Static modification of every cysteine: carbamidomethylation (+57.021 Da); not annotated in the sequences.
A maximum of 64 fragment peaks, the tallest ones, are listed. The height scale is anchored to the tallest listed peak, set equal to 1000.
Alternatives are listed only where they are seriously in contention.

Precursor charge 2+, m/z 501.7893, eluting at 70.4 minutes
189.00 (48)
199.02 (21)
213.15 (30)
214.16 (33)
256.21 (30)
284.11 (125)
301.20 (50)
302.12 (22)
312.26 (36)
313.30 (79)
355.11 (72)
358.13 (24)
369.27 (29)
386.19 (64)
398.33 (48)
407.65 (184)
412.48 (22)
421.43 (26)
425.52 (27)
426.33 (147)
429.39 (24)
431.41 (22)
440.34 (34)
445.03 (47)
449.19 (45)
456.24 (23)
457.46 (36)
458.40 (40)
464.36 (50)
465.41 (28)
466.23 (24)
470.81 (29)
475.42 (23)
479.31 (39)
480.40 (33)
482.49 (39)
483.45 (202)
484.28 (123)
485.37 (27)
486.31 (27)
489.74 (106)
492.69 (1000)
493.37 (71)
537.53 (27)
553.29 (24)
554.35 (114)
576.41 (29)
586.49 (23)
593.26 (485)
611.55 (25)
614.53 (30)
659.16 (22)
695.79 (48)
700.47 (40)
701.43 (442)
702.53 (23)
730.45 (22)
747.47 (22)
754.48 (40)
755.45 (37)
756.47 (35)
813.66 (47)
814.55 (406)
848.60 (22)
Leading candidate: STLFNAITK(+8)
Conf.: 98%
Modifications: a heavy SILAC label on K9 | Calculated monoisotopic mass: 1001.5637 Da | Share of listed intensity explained: 48% | Cleavages seen: 7 of 8 | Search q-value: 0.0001 | Species: Staphylococcus aureus | Order taken from the database: S1-T2
Peak labels:
ion	m/z
b2	189.00
y2	256.21
b3-H2O	284.11
y3	369.27
y7^2	407.65
y4	440.34
parent-H2O^2	492.69
y5	554.35
y6	701.43
y6 13C	702.53
b7-NH3	730.45
b7	747.47
y7	814.55
b8	848.60

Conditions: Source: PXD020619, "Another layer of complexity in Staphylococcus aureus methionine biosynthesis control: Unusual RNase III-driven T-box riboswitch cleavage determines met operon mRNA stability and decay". Organism of origin: Staphylococcus aureus subsp. aureus str. Newman. Digestion enzyme: trypsin. Which fragmentation method? CID. Fragments were measured at unit resolution, so match them within 0.5 m/z.